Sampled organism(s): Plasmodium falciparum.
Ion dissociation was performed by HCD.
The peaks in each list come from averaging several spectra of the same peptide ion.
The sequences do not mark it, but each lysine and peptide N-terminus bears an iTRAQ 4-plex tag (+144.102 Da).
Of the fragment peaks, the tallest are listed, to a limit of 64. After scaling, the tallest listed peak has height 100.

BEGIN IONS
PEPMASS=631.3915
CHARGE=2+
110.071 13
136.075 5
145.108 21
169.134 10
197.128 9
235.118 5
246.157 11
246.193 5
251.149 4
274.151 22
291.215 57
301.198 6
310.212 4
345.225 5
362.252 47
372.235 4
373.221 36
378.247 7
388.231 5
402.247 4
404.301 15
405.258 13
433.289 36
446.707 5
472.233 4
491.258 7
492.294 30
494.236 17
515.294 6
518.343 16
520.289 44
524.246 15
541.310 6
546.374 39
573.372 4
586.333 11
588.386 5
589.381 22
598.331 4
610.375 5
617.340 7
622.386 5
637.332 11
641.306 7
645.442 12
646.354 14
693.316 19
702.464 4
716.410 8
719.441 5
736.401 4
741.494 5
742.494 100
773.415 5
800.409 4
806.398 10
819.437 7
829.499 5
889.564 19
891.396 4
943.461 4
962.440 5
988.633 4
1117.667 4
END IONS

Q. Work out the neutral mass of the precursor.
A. 1260.768 Da, obtained as 2 × (m/z − 1.00728).

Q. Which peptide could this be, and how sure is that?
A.
  EVFPVLAAK: very high, 99%

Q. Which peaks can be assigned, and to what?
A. 291.215 is y1; 362.252 is y2; 433.289 is y3; 546.374 is y4; 645.442 is y5; 742.494 is y6; 889.564 is y7; 988.633 is y8; 274.151 is b1; 373.221 is b2; 520.289 is b3; 617.340 is b4; 716.410 is b5; 829.499 is b6; 246.157 is a1; 345.225 is a2; 492.294 is a3; 622.386 is prec-H2O++; 169.134 is int PV-CO; 197.128 is int PV; 310.212 is int PVL; 145.108 is whole tag

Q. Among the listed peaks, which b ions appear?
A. b1, b2, b3, b4, b5 and b6.

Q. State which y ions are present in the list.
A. y1, y2, y3, y4, y5, y6, y7 and y8.